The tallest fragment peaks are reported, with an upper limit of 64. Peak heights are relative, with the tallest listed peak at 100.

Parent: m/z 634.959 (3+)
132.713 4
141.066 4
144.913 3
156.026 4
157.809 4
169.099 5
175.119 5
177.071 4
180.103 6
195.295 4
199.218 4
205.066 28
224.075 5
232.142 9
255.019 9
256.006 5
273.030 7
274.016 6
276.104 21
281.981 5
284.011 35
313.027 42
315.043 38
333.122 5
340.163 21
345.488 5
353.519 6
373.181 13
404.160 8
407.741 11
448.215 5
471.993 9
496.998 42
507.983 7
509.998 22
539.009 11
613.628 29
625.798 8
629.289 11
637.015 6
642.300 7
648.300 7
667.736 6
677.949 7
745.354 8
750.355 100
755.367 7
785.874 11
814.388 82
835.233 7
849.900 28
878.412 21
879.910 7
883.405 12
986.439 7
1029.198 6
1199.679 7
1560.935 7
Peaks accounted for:
m/z 175.119: y1 +R
m/z 232.142: y2 +G
m/z 448.215: y4 +SE
m/z 648.300: y6 +AE
m/z 745.354: y7 +P
m/z 373.181: y7^2+
m/z 750.355: y14^2+
m/z 785.874: y15^2+ +A
m/z 814.388: y16^2+ +G
m/z 849.900: y17^2+ +A
m/z 878.412: y18^2+ +G
m/z 205.066: b2 +M(+15.99)G
m/z 276.104: b3 +A
m/z 333.122: b4 +G
m/z 404.160: b5 +A
m/z 141.066: b2-CH4SO
m/z 340.163: b5-CH4SO
m/z 177.071: a2
m/z 613.628: precursor-CH4SO^3+
m/z 629.289: precursor-NH3^3+
m/z 169.099: internal AP
Best match: M(+15.99)GAGAPMREPGSPAESEGR 0.99
Mods: oxidation on M1 | Formula: C75H123N25O29S2 | Intensity explained: 52% | Bond coverage: 10 of 18 | Protein match: Signal peptide peptidase-like 2B (SPPL2B, Q8TCT7) | Position in protein: 559-577 | Order not shown by the fragments: P6-S12, A14-E15, S16-E17

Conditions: Species: Homo sapiens. Dissociation method: HCD.